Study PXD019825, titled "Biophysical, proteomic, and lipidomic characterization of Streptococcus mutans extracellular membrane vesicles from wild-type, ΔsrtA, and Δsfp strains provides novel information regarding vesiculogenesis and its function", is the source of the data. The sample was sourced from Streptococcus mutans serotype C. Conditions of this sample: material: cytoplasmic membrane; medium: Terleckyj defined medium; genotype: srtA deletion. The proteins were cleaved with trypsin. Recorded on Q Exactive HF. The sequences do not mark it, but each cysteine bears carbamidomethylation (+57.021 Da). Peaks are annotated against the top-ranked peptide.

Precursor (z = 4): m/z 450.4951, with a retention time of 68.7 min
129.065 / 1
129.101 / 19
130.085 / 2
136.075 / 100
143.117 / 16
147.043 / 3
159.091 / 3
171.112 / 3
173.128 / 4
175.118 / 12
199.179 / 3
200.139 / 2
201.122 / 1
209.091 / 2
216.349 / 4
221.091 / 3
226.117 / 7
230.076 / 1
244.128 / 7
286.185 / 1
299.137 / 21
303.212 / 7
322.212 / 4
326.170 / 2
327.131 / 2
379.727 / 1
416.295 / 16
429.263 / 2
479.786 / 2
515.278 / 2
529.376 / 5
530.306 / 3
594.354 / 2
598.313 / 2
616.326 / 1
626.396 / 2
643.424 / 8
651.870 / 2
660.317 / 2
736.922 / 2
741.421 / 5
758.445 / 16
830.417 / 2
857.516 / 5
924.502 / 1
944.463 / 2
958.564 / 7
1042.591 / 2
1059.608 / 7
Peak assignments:
175.118 → y1 +R
303.212 → y2 +K
416.295 → y3 +L
529.376 → y4 +L
643.424 → y5 +N
322.212 → y5++
758.445 → y6 +D
379.727 → y6++
857.516 → y7 +V
429.263 → y7++
958.564 → y8 +T
479.786 → y8++
1059.608 → y9 +T
530.306 → y9++
594.354 → y10++ +K
651.870 → y11++ +D
736.922 → y13++ +GI
327.131 → b2 +YY
286.185 → y2-NH3
200.139 → y3-NH3++
626.396 → y5-NH3
741.421 → y6-NH3
1042.591 → y9-NH3
299.137 → a2
143.117 → GI-CO internal
171.112 → GI internal
173.128 → TV-CO internal
201.122 → TV internal
221.091 → YG internal
230.076 → DN internal
244.128 → DK internal
136.075 → Imm-Y
Sequence: YYGIDKTTVDNLLKR
Conf.: fairly high, 90%
Formula: C81H131N21O25
Error: -6.2 ppm
Intensity explained: 83%
Bonds covered: 12 of 14
Protein: ABC transporter ATP-binding protein (IGS65_006010, A0AAX1K0F5)
Location: 105-119
Measured neutral mass: 1797.951 Da
Order not fixed by the main ion series: G3-I4